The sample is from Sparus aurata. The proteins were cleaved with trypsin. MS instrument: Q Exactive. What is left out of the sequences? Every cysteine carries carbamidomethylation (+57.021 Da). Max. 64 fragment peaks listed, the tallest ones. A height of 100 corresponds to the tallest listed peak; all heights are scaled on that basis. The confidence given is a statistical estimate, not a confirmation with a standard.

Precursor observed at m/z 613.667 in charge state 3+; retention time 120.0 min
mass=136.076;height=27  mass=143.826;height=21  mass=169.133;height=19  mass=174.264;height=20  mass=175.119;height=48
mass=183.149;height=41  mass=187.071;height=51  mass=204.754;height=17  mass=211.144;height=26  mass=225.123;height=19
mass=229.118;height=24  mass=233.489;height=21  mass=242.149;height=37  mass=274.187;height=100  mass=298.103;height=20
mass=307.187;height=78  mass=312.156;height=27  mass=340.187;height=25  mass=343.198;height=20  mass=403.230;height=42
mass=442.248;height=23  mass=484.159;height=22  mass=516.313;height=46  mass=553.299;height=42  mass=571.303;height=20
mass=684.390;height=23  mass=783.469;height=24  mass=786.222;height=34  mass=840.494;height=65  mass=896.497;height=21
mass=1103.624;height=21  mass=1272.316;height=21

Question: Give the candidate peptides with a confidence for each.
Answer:
1) LQTLDLGEEGGIPLEVR, 99%

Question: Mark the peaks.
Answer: 175.119 [y1], 274.187 [y2], 403.230 [y3], 516.313 [y4], 307.187 [y5(2+)], 783.469 [y7], 840.494 [y8], 242.149 [b2], 343.198 [b3], 571.303 [b5], 684.390 [b6], 225.123 [b2-NH3], 553.299 [b5-H2O], 183.149 [int IP-CO], 187.071 [int GE], 211.144 [int IP], 229.118 [int LD], 340.187 [int PLE]